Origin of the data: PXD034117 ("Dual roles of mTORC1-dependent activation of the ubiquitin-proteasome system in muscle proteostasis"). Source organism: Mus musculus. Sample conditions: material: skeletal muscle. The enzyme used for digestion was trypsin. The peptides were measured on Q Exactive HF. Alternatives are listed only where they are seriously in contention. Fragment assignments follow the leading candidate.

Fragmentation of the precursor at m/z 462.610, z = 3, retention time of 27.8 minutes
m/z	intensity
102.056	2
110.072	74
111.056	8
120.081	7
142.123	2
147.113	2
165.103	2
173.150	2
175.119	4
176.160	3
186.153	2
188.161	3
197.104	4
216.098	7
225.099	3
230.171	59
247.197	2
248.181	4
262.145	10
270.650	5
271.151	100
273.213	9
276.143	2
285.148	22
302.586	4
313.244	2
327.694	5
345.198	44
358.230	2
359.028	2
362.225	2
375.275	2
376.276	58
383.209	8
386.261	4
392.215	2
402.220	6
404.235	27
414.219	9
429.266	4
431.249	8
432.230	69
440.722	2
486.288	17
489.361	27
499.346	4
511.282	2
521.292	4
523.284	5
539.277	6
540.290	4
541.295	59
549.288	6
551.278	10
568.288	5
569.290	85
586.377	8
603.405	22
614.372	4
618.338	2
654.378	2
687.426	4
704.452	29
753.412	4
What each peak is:
376.276	y1+ +K(+229.16)
489.361	y2+ +L
603.405	y3+ +N
704.452	y4+ +T
345.198	b1+ +(+229.16)-D
432.230	b2+ +S
569.290	b3+ +H
285.148	b3++
392.215	b5++ +IT
586.377	y3-NH3+
687.426	y4-NH3+
414.219	b2-H2O+
551.278	b3-H2O+
276.143	b3-H2O++
383.209	b5-H2O++
440.722	b6-NH3++
404.235	a2+
541.295	a3+
197.104	internal-SH-CO
216.098	internal-TN
225.099	internal-SH
110.072	immonium H
230.171	cleaved tag
Leading candidate: (+229.16)-DSHITNLK(+229.16)
Match confidence: 99%
Also possible: none close
Share of listed intensity explained: 70%
Bond coverage: 7 of 7
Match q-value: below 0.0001
From protein: Coronin-7 (Coro7, Q9D2V7)
Protein's organism: Mus musculus